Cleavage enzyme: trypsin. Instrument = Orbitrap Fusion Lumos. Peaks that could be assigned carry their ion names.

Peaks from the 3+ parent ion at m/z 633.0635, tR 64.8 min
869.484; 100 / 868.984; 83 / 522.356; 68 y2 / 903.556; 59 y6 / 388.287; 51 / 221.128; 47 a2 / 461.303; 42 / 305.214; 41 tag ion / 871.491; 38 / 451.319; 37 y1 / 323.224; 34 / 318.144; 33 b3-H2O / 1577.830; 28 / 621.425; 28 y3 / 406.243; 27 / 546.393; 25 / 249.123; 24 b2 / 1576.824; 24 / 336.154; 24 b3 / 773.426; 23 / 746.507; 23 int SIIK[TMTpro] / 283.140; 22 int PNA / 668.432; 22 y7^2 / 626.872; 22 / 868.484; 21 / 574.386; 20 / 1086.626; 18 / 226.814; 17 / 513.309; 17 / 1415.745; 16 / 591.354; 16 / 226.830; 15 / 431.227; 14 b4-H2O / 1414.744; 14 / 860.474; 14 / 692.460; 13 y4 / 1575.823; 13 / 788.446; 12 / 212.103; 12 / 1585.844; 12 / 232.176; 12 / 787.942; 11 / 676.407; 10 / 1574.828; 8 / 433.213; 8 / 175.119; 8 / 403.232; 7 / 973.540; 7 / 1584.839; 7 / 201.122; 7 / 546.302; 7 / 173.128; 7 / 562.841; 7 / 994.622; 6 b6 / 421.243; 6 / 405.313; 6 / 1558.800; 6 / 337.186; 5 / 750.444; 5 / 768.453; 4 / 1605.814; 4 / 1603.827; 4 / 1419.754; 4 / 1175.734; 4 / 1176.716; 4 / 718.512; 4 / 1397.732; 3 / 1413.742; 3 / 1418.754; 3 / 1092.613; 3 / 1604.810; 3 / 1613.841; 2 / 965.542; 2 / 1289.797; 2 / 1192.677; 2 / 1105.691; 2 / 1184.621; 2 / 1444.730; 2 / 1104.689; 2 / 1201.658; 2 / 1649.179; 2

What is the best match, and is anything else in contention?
{"TFSIIK[TMTpro]PNAVAK[TMTpro]": "99%"}

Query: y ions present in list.
y1, y2, y3, y4, y6 and y7.

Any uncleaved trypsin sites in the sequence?
Zero missed sites.

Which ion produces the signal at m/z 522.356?
mz=522.356; ion=y2; description=the last 2 residues (AK), charge 1+